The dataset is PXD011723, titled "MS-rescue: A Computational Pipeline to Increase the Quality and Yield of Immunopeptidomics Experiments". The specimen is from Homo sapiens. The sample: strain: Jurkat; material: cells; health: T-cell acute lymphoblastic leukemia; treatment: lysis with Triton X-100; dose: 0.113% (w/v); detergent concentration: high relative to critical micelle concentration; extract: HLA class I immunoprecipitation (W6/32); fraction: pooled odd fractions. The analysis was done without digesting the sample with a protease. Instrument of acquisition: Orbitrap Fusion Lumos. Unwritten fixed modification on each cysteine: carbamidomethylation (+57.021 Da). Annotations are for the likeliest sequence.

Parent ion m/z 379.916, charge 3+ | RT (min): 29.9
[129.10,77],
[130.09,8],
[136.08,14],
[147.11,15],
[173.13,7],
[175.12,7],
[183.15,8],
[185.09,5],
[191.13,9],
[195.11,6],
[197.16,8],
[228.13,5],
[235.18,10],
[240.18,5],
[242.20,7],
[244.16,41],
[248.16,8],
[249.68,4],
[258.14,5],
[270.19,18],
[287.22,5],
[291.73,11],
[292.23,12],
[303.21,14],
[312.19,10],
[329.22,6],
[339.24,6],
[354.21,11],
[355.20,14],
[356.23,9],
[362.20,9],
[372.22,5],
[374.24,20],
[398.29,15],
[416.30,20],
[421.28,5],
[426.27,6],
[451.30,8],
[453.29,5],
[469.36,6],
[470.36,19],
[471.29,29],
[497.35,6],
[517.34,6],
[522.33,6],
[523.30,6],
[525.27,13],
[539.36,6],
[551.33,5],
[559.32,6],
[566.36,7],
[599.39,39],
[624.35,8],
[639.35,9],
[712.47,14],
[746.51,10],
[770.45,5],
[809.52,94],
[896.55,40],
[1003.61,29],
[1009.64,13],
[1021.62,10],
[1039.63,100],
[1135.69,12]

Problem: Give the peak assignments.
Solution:
- y1, 147.11
- y2, 244.16
- y3, 372.22
- y4, 471.29
- y5, 599.39
- y6, 712.47
- y7, 809.52
- y8, 896.55
- y9, 1009.64
- b3, 329.22
- b4, 426.27
- b5, 539.36
- y1-H2O, 129.10
- y1-NH3, 130.09
- y3-H2O, 354.21
- y3-NH3, 355.20
- b3-NH3, 312.19
- b5-NH3, 522.33
- p-NH3³⁺, 374.24
- internal PLK, 339.24
- internal KVQ, 356.23
- internal PLKVQ, 566.36

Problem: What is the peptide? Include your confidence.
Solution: KLSPLKVQPK (confidence 99%)
Looks chimeric with: RLKVLYSQK, charge 3, m/z 378.90; its peaks: b2 270.19, y3 362.20, b3 398.29, b4 497.35, y4 525.27